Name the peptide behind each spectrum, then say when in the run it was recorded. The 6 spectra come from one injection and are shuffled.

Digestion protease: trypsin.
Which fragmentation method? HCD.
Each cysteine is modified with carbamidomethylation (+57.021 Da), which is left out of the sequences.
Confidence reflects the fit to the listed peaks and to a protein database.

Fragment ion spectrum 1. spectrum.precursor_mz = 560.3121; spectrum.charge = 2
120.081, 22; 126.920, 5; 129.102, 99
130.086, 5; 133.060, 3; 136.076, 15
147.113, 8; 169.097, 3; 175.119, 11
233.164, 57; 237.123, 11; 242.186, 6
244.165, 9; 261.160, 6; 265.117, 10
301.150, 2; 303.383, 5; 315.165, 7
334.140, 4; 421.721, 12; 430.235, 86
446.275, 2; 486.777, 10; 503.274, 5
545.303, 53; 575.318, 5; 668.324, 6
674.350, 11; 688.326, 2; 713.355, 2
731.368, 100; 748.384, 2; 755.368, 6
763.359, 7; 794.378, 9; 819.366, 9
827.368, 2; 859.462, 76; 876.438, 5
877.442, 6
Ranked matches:
  FIKGEPTATR | 0.99
Peak labels: F immonium at 120.081 | y1 at 175.119 | a2 at 233.164 | int IK at 242.186 | b2 at 261.160 | int KGE at 315.165 | y8-17^2 at 421.721 | y8^2 at 430.235 | b4 at 446.275 | y9^2 at 486.777 | y5 at 545.303 | b5 at 575.318 | y6 at 674.350 | y7-18 at 713.355 | y7 at 731.368 | y8 at 859.462
Elution time: 8.1 minutes

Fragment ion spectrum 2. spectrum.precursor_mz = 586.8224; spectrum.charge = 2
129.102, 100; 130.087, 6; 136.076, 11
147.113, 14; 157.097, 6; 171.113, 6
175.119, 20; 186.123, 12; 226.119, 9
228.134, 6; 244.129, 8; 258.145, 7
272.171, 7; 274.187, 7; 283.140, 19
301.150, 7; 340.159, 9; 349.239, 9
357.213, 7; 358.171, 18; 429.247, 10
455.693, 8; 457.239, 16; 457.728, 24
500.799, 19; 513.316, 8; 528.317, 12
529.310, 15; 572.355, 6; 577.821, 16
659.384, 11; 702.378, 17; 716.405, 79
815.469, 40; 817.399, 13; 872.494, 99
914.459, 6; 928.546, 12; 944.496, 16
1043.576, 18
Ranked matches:
  DGKGVGSGNILR | 0.99
Peak labels: int GV-28 at 129.102 | int GV at 157.097 | y1 at 175.119 | int GK at 186.123 | int VGS-18 at 226.119 | int NI at 228.134 | int VGS at 244.129 | b3-18 at 283.140 | b3 at 301.150 | b4-18 at 340.159 | b4 at 358.171 | a5 at 429.247 | b5 at 457.239 | y10^2 at 500.799 | y11^2 at 529.310 | y5 at 572.355 | parent-18^2 at 577.821 | y6 at 659.384 | y7 at 716.405 | y8 at 815.469 | y9 at 872.494
Elution time: 14.1 minutes

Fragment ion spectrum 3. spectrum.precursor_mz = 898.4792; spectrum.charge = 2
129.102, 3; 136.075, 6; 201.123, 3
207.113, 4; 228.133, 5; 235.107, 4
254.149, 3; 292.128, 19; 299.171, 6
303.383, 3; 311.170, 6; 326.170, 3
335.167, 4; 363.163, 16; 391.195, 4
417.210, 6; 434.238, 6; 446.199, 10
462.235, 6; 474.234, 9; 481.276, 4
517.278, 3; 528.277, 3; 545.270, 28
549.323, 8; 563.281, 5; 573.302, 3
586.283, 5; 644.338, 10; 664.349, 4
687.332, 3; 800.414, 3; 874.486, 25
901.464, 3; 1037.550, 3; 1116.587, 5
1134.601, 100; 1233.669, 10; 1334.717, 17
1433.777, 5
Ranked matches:
  AYGAVTVPYPIDTLTSK | 0.99
Peak labels: y1-18 at 129.102 | Y immonium at 136.075 | int VT at 201.123 | a2 at 207.113 | int GAV at 228.133 | b2 at 235.107 | b3 at 292.128 | int PID at 326.170 | b4 at 363.163 | int YGAV at 391.195 | a5 at 434.238 | b5 at 462.235 | b6-18 at 545.270 | y5 at 549.323 | b6 at 563.281 | int PYPID at 586.283 | b7-18 at 644.338 | y6 at 664.349 | int PYPIDT at 687.332 | y8 at 874.486 | y9 at 1037.550 | y10-18 at 1116.587 | y10 at 1134.601 | y11 at 1233.669 | y12 at 1334.717 | y13 at 1433.777
Elution time: 60.6 minutes

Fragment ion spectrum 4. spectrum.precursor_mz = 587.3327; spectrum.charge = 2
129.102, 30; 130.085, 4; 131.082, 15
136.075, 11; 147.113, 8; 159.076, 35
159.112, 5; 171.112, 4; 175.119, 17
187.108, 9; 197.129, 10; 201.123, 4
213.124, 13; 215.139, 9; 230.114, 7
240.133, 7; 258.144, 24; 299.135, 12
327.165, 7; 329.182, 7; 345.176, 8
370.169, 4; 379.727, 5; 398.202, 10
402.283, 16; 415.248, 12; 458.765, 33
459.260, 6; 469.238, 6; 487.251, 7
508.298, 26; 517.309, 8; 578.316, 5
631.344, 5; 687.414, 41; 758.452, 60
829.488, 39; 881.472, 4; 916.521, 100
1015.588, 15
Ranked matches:
  SAVSAAVADKVR | 0.99
Peak labels: a2 at 131.082 | b2 at 159.076 | int VS-28 at 159.112 | int AV at 171.112 | y1 at 175.119 | int VS at 187.108 | int SAA at 230.114 | b3-18 at 240.133 | b3 at 258.144 | b4-18 at 327.165 | int AVSA at 329.182 | b4 at 345.176 | y7^2 at 379.727 | b5-18 at 398.202 | y3 at 402.283 | y8^2 at 415.248 | y9^2 at 458.765 | b6-18 at 469.238 | b6 at 487.251 | y10^2 at 508.298 | y4 at 517.309 | y6 at 687.414 | y7 at 758.452 | y8 at 829.488 | y9 at 916.521 | y10 at 1015.588
Elution time: 13.4 minutes

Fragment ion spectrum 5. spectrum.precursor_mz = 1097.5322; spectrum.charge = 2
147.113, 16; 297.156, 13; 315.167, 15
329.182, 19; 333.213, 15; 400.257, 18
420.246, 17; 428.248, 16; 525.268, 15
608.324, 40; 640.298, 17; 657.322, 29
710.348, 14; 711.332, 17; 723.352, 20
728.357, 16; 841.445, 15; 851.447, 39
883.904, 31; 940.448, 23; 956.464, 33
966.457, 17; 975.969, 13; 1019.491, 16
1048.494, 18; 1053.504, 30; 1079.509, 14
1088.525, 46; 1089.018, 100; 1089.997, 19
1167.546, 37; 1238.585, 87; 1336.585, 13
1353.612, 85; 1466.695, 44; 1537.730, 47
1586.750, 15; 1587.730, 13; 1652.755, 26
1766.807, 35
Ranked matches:
  VGSALNDALDANSDKDSTSSVK | 0.99
Peak labels: y1 at 147.113 | b4-18 at 297.156 | b4 at 315.167 | int GSAL at 329.182 | y3 at 333.213 | a5 at 400.257 | y4 at 420.246 | b5 at 428.248 | b6-17 at 525.268 | y6 at 608.324 | b7-17 at 640.298 | b7 at 657.322 | b8-18 at 710.348 | b8-17 at 711.332 | y7 at 723.352 | b8 at 728.357 | b9 at 841.445 | y8 at 851.447 | y17^2 at 883.904 | y18^2 at 940.448 | b10 at 956.464 | y19^2 at 975.969 | y20^2 at 1019.491 | y10 at 1053.504 | parent-18^2 at 1088.525 | parent-17^2 at 1089.018 | y11 at 1167.546 | y12 at 1238.585 | y13-17 at 1336.585 | y13 at 1353.612 | y14 at 1466.695 | y15 at 1537.730 | y16 at 1652.755 | y17 at 1766.807
Elution time: 24.3 minutes

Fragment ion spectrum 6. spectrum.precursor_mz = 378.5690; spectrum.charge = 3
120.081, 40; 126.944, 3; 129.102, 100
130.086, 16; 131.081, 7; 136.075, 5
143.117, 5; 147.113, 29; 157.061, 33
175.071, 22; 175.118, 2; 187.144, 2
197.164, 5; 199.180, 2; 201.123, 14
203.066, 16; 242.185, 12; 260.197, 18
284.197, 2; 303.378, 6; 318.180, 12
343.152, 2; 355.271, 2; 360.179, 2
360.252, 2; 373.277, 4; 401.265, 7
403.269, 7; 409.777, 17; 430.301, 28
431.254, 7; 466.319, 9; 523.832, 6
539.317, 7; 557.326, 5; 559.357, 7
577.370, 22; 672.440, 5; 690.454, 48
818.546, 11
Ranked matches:
  SDLKLFGLIK | 0.99
Peak labels: F immonium at 120.081 | y1-18 at 129.102 | y1-17 at 130.086 | y1 at 147.113 | a2 at 175.071 | y3^2 at 187.144 | b2 at 203.066 | y2-18 at 242.185 | y2 at 260.197 | int GLI at 284.197 | int LFG at 318.180 | y3-18 at 355.271 | y3 at 373.277 | y7-17^2 at 401.265 | y7^2 at 409.777 | y4 at 430.301 | y8^2 at 466.319 | y9^2 at 523.832 | b5-18 at 539.317 | b5 at 557.326 | y5 at 577.370 | y6 at 690.454 | y7 at 818.546
Elution time: 64.6 minutes